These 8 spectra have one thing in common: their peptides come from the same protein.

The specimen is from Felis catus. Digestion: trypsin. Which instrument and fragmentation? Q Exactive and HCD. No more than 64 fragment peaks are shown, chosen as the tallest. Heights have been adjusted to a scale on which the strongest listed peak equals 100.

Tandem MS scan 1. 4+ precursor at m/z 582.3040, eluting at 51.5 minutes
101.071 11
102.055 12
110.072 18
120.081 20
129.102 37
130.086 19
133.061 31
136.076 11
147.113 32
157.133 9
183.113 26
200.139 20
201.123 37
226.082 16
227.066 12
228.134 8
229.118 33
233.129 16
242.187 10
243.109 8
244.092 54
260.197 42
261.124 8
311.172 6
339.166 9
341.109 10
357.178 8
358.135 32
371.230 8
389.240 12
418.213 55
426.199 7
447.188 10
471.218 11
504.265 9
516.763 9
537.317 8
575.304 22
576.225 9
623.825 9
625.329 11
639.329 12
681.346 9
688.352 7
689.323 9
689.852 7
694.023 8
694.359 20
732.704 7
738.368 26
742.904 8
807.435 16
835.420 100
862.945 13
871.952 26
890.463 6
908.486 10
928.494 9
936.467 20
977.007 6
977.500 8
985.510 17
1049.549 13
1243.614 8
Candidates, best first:
  IDQNIEELKGHLTPYADELK [near certain, 99%]
Fragment annotation:
835.420  y7
418.213  y7++
244.092  internal DQ
260.197  y2
129.102  y1-H2O
201.123  a2
229.118  b2
147.113  y1
358.135  internal DQN
871.952  y15++
738.368  y6
575.304  y5
200.139  internal NI-CO
936.467  y8
130.086  y1-NH3
110.072  H immonium
985.510  y17++
233.129  internal PY-CO
807.435  y14++
1049.549  y9
862.945  y15-H2O++
389.240  y3
102.055  E immonium
639.329  b11++
101.071  Q immonium
136.076  Y immonium
471.218  b4
447.188  internal PYAD
242.187  y2-H2O
928.494  y16++
516.763  y9-NH3++
504.265  y4
339.166  b3-H2O
357.178  b3
742.904  y13++
371.230  y3-H2O
243.109  internal QN
228.134  internal NI
261.124  internal PY
977.007  y17-NH3++

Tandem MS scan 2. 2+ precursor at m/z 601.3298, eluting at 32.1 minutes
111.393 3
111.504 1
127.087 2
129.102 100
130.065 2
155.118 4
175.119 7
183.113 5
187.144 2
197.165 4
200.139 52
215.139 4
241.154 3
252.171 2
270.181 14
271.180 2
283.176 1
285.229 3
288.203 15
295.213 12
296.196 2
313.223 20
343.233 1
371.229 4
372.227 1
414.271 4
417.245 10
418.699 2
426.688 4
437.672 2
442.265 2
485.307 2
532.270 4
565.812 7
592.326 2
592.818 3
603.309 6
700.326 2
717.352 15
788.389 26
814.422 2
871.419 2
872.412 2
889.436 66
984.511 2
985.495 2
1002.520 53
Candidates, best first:
  AKITANADELR [near certain, 99%]
Fragment annotation:
889.436  y8
1002.520  y9
200.139  b2
788.389  y7
313.223  b3
288.203  y2
717.352  y6
295.213  b3-H2O
417.245  y3
175.119  y1
565.812  y10++
603.309  y5
183.113  b2-NH3
532.270  y4
414.271  b4
215.139  internal IT
592.818  p-NH3++
285.229  a3
872.412  y8-NH3
984.511  y9-H2O
187.144  internal IT-CO
485.307  b5
592.326  p-H2O++
871.419  y8-H2O
296.196  b3-NH3
700.326  y6-NH3
985.495  y9-NH3
343.233  internal KIT

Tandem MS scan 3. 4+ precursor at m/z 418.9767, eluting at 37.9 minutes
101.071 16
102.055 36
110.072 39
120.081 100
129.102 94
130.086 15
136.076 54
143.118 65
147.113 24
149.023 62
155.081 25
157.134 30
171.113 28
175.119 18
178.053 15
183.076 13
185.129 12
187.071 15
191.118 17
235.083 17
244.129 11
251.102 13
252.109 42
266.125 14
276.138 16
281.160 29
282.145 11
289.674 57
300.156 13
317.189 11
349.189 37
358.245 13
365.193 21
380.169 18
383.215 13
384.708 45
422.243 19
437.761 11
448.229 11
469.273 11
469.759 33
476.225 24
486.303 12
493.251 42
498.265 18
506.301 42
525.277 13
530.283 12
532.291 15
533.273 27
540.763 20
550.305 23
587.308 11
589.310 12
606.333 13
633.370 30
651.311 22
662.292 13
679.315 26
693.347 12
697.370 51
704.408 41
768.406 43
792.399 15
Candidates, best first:
  LNHQLEGLAFQM[+15.9949]KK [near certain, 99%]
Fragment annotation:
120.081  F immonium
129.102  y1-H2O
697.370  y5
384.708  y6++
768.406  y6
493.251  b4
704.408  y6-CH4SO
110.072  H immonium
349.189  y5++
102.055  E immonium
469.759  y8++
633.370  y5-CH4SO
533.273  y4-NH3
476.225  b4-NH3
147.113  y1
550.305  y4
365.193  b3
422.243  y3
380.169  internal NHQ
101.071  Q immonium
532.291  y4-H2O
792.399  b7
130.086  y1-NH3
358.245  y3-CH4SO
300.156  internal LEG
606.333  b5
525.277  y9-H2O++
486.303  y4-CH4SO
589.310  b5-NH3
437.761  y8-CH4SO++
282.145  internal LEG-H2O
317.189  y5-CH4SO++

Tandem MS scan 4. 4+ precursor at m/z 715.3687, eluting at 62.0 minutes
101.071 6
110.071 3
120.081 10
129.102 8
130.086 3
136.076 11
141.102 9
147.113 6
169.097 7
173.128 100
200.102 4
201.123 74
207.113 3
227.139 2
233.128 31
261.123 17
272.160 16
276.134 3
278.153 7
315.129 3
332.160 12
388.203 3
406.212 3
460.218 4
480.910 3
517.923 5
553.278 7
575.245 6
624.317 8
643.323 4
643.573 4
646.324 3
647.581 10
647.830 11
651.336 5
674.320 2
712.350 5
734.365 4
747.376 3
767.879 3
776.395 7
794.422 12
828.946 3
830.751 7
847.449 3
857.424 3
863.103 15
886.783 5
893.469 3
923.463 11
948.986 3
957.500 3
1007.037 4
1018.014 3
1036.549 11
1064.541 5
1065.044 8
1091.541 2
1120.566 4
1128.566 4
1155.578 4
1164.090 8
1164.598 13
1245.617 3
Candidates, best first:
  SLAPYAQDVQEKLNHQLEGLAFQMK [near certain, 99%]
Fragment annotation:
173.128  a2
201.123  b2
261.123  y2-NH3
272.160  b3
863.103  y22+++
1164.598  y10
332.160  internal APY
794.422  y7
136.076  Y immonium
923.463  y8
1036.549  y9
647.830  y22++++ isotope
120.081  F immonium
647.581  y22++++
141.102  internal AP-CO
1164.090  y20++
1065.044  y18++ isotope
129.102  y1-H2O
624.317  y5
830.751  y21+++
169.097  internal AP
278.153  y2
776.395  y20+++
553.278  y4
101.071  Q immonium
575.245  internal PYAQD
147.113  y1
1064.541  y18++
886.783  y23+++
651.336  y11++
460.218  internal PYAQ
1128.566  y19++
200.102  internal AQ
1007.037  y17++
1155.578  y20-NH3++
948.986  y16-NH3++
110.071  H immonium
315.129  internal AQD
957.500  y16++
406.212  y3
893.469  y15++
130.086  y1-NH3
828.946  y14++
388.203  y3-H2O
276.134  internal FQ
1245.617  y21++

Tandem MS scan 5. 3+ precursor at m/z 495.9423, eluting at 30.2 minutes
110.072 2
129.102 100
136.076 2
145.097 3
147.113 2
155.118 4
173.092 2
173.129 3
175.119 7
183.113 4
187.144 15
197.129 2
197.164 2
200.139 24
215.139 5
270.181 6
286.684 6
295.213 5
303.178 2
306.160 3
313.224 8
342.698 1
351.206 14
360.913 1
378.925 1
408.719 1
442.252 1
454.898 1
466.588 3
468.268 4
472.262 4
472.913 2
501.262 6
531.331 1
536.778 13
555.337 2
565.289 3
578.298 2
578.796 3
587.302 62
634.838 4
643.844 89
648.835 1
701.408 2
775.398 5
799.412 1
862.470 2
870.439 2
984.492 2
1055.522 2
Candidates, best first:
  AKITANADELRQR [near certain, 99%]
Fragment annotation:
643.844  y11++
587.302  y10++
200.139  b2
187.144  internal IT-CO
351.206  y5++
536.778  y9++
313.224  b3
175.119  y1
286.684  y4++
501.262  y8++
215.139  internal IT
295.213  b3-H2O
634.838  y11-H2O++
183.113  b2-NH3
472.262  y12+++
145.097  internal TA-CO
578.796  y10-H2O++ isotope
197.129  internal IT-H2O
701.408  y5
555.337  y4-NH3
303.178  y2
173.092  internal TA
1055.522  y9-NH3
984.492  y8-NH3
870.439  y7-NH3
578.298  y10-H2O++
408.719  y6++
799.412  y6-NH3
442.252  y3-NH3

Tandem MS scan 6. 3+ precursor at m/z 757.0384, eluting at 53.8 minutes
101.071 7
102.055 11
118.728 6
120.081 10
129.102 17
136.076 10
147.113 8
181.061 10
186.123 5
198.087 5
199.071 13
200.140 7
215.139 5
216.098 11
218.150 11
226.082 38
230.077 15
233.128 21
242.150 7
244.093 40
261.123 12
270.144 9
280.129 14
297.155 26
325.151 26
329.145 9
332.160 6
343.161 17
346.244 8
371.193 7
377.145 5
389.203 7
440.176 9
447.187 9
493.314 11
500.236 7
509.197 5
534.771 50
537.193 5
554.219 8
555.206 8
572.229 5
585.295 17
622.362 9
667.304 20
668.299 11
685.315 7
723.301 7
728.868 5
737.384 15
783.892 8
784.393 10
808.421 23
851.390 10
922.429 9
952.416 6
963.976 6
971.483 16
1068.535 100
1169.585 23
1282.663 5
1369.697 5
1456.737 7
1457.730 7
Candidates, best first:
  ENVDNLQSSLTPYADEFKAK [near certain, 99%]
Fragment annotation:
1068.535  y9
534.771  y9++
244.093  b2
226.082  b2-H2O
325.151  b3-H2O
1169.585  y10
808.421  y7
233.128  internal PY-CO
667.304  b6-H2O
129.102  y1-H2O
343.161  b3
585.295  y10++
971.483  y8
737.384  y6
230.077  internal DN
261.123  internal PY
216.098  a2
102.055  a1
493.314  y4
218.150  y2
784.393  y14-NH3++
136.076  Y immonium
120.081  F immonium
440.176  b4-H2O
622.362  y5
329.145  internal NVD
447.187  internal PYAD
147.113  y1
554.219  b5-H2O
555.206  b5-NH3
346.244  y3
783.892  y14-H2O++
200.140  y2-H2O
1457.730  y13 isotope
685.315  b6
389.203  internal SSLT
101.071  Q immonium
242.150  internal LQ
723.301  internal PYADEF
1456.737  y13
963.976  y17++
332.160  internal PYA
1369.697  y12
1282.663  y11
572.229  b5
728.868  y13++
215.139  internal LT

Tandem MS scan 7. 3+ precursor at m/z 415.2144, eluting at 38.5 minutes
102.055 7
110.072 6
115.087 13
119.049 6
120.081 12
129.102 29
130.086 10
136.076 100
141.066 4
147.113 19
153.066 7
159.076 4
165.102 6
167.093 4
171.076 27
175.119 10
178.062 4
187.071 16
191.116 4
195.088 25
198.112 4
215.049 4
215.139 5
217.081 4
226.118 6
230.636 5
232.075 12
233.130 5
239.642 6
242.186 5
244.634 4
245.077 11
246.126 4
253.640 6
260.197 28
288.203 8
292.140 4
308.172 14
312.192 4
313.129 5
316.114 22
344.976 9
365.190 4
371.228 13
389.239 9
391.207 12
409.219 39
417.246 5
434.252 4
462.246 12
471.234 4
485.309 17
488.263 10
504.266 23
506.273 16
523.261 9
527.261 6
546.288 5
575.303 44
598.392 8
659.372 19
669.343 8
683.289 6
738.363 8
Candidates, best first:
  GHLTPYADELK [near certain, 99%]
Fragment annotation:
136.076  Y immonium
575.303  y5
409.219  b4
129.102  y1-H2O
260.197  y2
195.088  b2
504.266  y4
316.114  internal ADE
147.113  y1
506.273  b5
187.071  internal AD
308.172  b3
371.228  y3-H2O
391.207  b4-H2O
245.077  internal DE
130.086  y1-NH3
488.263  b5-H2O
389.239  y3
738.363  y6
102.055  E immonium
110.072  H immonium
253.640  b5++
242.186  y2-H2O
215.139  internal LT
217.081  internal DE-CO
159.076  internal AD-CO
244.634  b5-H2O++
167.093  a2
312.192  internal LTP

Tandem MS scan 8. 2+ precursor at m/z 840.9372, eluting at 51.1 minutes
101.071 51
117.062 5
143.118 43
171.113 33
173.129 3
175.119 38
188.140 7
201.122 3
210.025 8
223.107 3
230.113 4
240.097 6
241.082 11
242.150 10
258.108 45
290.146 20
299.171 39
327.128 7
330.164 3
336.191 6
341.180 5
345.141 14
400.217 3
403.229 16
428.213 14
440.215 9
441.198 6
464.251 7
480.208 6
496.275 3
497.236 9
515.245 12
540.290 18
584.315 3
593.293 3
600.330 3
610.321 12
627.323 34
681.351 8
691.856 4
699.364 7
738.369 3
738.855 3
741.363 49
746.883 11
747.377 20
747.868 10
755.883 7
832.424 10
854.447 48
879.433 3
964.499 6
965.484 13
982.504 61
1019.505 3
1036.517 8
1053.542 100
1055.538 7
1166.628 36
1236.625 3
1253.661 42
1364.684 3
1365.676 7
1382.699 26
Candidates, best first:
  GLQESLAQLNSHLDR [near certain, 99%]
Fragment annotation:
1053.542  y9
982.504  y8
101.071  Q immonium
741.363  y6
854.447  y7
258.108  internal QE
143.118  a2
1253.661  y11
299.171  b3
175.119  y1
1166.628  y10
627.323  y5
171.113  b2
1382.699  y12
290.146  y2
747.377  y13-NH3++
540.290  y4
403.229  y3
345.141  internal QES
428.213  b4
965.484  y8-NH3
515.245  b5
610.321  b6-H2O
746.883  y13-H2O++
242.150  internal LQ
832.424  p-NH3++
497.236  b5-H2O
681.351  b7-H2O
1036.517  y9-NH3
755.883  y13++
699.364  b7
1365.676  y12-NH3
327.128  internal QES-H2O
964.499  y8-H2O
240.097  internal QE-H2O
691.856  y12++
230.113  internal QE-CO
201.122  internal SL
1236.625  y11-NH3
330.164  internal ESL
173.129  internal SL-CO
1364.684  y12-H2O
400.217  a4

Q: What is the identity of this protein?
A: Apolipoprotein A-IV (APOA4, M3W955).

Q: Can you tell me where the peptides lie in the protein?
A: ENVDNLQSSLTPYADEFKAK (170-189), IDQNIEELKGHLTPYADELK (190-209), GHLTPYADELK (199-209), SLAPYAQDVQEKLNHQLEGLAFQMK (222-246), LNHQLEGLAFQMKK (234-247), AKITANADELR (254-264), AKITANADELRQR (254-266), GLQESLAQLNSHLDR (284-298).

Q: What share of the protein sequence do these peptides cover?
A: They cover 25% of the protein, 94 of its 382 residues.